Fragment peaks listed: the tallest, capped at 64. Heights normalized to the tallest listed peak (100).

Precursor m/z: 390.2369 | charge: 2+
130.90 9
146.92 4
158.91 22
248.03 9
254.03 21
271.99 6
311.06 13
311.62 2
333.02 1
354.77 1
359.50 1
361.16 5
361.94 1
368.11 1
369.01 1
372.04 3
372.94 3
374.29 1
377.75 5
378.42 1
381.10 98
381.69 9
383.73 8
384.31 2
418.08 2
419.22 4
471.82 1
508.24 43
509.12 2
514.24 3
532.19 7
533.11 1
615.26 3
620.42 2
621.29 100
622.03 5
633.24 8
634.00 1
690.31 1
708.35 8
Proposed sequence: ASIFLTK
Assignment confidence: 0.99
PTMs: none | Elemental formula: C37H62N8O10 | Error: +0.5 ppm | Matched intensity: 87% | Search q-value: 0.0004 | Observed mass: 778.459 Da | Stretches of unproven order: none
Assigned peaks: 130.90 a2, 146.92 y1, 158.91 b2, 248.03 y2, 254.03 b3-H2O, 271.99 b3, 311.06 y5^2+, 361.16 y3, 381.10 precursor-H2O^2+, 419.22 b4, 508.24 y4, 509.12 y4 isotope, 514.24 b5-H2O, 532.19 b5, 533.11 b5 isotope, 615.26 b6-H2O, 621.29 y5, 633.24 b6, 708.35 y6

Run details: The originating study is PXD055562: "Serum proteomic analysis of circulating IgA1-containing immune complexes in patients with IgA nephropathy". Sample: Homo sapiens. The digesting enzyme was trypsin. Instrument = LTQ Orbitrap Velos. Fragment tolerance: 0.5 m/z.